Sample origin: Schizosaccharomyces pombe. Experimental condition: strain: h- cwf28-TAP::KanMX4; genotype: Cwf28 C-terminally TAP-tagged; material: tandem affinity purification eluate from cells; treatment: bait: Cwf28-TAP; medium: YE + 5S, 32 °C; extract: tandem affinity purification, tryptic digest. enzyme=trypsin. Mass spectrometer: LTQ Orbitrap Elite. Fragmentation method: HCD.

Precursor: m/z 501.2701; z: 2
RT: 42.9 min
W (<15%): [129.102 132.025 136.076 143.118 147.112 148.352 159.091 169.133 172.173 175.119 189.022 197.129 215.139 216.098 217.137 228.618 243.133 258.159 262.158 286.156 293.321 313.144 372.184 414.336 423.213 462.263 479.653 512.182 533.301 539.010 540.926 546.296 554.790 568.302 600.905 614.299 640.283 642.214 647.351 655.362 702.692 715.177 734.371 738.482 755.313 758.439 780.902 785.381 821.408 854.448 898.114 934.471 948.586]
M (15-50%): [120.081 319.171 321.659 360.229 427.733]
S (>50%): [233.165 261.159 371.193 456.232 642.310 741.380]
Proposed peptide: FIVWHGSR
Confidence: high
Modifications: none
Chemical formula: C48H68N14O10
Theoretical neutral mass: 1000.5243 Da
Precursor error: +1.4 ppm
Intensity explained: 73%
Bonds covered: 6 of 7
Measured neutral mass: 1000.526 Da
Peak identities: immonium F (120.081) | immonium W (159.091) | y1 (175.119) | y4++ (228.618) | a2 (233.165) | int(VW-CO) (258.159) | b2 (261.159) | int(VW) (286.156) | y5-NH3++ (313.144) | y3 (319.171) | y5++ (321.659) | b3 (360.229) | y6++ (371.193) | int(VWH) (423.213) | y7++ (427.733) | y4 (456.232) | y5 (642.310) | y6 (741.380)